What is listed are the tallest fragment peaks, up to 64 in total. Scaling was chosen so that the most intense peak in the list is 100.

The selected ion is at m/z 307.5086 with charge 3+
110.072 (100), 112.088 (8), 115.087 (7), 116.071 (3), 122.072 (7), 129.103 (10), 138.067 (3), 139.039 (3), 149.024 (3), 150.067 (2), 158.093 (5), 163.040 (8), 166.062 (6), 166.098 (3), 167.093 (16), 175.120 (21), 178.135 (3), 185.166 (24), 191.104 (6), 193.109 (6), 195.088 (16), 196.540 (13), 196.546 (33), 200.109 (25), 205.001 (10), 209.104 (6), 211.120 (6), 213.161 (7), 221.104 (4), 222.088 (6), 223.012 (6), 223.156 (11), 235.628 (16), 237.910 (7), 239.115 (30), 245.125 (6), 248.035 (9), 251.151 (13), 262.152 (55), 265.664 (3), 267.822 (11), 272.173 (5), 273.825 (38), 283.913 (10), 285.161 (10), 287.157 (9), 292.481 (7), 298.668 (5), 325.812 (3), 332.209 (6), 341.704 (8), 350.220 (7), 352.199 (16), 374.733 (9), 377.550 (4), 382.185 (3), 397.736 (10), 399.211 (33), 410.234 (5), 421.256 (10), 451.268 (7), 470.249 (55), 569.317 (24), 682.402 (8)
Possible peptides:
1. THLVAHSR, probability 99%
Mods: none
Elemental formula: C39H65N15O11
Calculated monoisotopic mass: 919.4988 Da
Precursor error: +5.6 ppm
Matched intensity: 69%
Bond coverage: 7 of 7
Protein match: DNA-binding protein REPIN1 (REPIN1, Q9BWE0)
Species: Homo sapiens
Precursor neutral mass: 919.504 Da
Fragment matches:
110.072 100 H immonium
112.088 8 R-NH3 immonium
115.087 7 n/a
116.071 3 n/a
122.072 7 n/a
129.103 10 n/a
138.067 3 n/a
139.039 3 n/a
149.024 3 n/a
150.067 2 n/a
158.093 5 y1-NH3
163.040 8 n/a
166.062 6 n/a
166.098 3 n/a
167.093 16 n/a
175.120 21 y1
178.135 3 n/a
185.166 24 int(LV-CO)
191.104 6 y3-H2O++
193.109 6 n/a
195.088 16 n/a
196.540 13 n/a
196.546 33 n/a
200.109 25 y3++
205.001 10 n/a
209.104 6 int(AH)
211.120 6 a2
213.161 7 int(LV)
221.104 4 b2-H2O
222.088 6 n/a
223.012 6 n/a
223.156 11 int(HL-CO)
235.628 16 y4++
237.910 7 n/a
239.115 30 b2
245.125 6 y2-NH3
248.035 9 n/a
251.151 13 int(HL)
262.152 55 y2
265.664 3 n/a
267.822 11 n/a
272.173 5 n/a
273.825 38 y7+++
283.913 10 n/a
285.161 10 y5++
287.157 9 n/a
292.481 7 n/a
298.668 5 n/a
325.812 3 n/a
332.209 6 n/a
341.704 8 y6++
350.220 7 int(HLV)
352.199 16 b3
374.733 9 n/a
377.550 4 n/a
382.185 3 y3-NH3
397.736 10 n/a
399.211 33 y3
410.234 5 y7++
421.256 10 int(HLVA)
451.268 7 b4
470.249 55 y4
569.317 24 y5
682.402 8 y6

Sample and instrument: The sample analysed here came from Homo sapiens. Sample details: strain: HEK293; material: cells; fraction: 12. Digestion of the proteins employed trypsin. Fragmented by HCD.